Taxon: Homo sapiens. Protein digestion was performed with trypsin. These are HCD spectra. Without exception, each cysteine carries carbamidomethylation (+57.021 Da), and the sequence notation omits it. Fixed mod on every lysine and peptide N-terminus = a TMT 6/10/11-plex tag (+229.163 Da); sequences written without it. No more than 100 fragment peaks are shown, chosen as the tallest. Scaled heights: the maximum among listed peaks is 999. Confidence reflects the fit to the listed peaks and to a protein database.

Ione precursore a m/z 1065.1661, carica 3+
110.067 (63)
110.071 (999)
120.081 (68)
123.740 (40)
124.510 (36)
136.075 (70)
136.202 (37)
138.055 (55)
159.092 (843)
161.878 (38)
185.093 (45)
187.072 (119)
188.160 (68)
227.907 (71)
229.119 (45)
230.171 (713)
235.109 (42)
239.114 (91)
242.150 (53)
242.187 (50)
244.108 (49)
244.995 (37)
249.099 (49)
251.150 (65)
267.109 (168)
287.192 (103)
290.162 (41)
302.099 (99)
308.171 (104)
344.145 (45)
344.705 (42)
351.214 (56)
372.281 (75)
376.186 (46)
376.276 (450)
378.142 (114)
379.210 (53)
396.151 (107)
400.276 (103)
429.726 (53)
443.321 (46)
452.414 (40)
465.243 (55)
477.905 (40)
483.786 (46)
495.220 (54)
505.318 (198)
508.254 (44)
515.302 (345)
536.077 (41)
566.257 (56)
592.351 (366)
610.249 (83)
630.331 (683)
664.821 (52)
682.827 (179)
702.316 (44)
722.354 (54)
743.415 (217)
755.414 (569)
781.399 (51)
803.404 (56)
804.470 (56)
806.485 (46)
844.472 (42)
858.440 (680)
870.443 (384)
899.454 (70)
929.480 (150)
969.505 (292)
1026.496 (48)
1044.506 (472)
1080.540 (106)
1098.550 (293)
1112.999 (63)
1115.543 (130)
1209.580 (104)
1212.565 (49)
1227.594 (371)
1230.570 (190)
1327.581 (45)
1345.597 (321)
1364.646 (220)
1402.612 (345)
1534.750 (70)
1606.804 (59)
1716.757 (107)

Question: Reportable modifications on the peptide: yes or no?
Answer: No, there is none to report.

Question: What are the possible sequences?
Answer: GLDDLDADADDGWAGLHEEVDYSEK
Conf.: very strong

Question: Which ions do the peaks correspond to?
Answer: 110.07 [imm(H)], 159.09 [imm(W)], 230.17 [tag ion], 630.33 [b4+], 858.44 [b6+], 755.41 [y4+], 1044.51 [b8+], 376.28 [y1+], 870.44 [y5+], 1227.59 [y8+], 592.35 [y3+], 1402.61 [b12+], 515.30 [b3+], 1345.60 [b11+], 1098.55 [y7+], 969.51 [y6+], 1364.65 [y9+], 743.42 [b5+], 505.32 [y2+], 1230.57 [b10+], 682.83 [y9++], 267.11 [internal-HE], 929.48 [b7+], 1115.54 [b9+], 187.07 [internal-DA], 378.14 [internal-HEE-H2O], 396.15 [internal-HEE], 1716.76 [b15+], 1080.54 [y7-H2O+], 1209.58 [y8-H2O+], 308.17 [internal-GLH], 400.28 [b2+], 287.19 [b1+], 302.10 [internal-DAD], 239.11 [internal-HE-CO], 372.28 [a2+], 1534.75 [y11+], 136.08 [imm(Y)], 251.15 [internal-LH], 1113.00 [b19++], 803.40 [y12++], 495.22 [internal-HEEV], 242.15 [internal-AGL], 379.21 [internal-AGLH], 244.11 [internal-GW], 1212.57 [b10-H2O+], 249.10 [internal-HE-H2O], 1026.50 [b8-H2O+], 1327.58 [b11-H2O+], 344.15 [internal-LDD], 229.12 [internal-LD]

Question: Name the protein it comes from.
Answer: Protein PRRC2B (PRRC2B, Q5JSZ5), residues 360 to 384.

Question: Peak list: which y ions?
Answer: y1, y2, y3, y4, y5, y6, y7, y8, y9, y11 and y12.

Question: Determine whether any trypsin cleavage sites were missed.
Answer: None.

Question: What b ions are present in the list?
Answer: b1, b2, b3, b4, b5, b6, b7, b8, b9, b10, b11, b12, b15 and b19.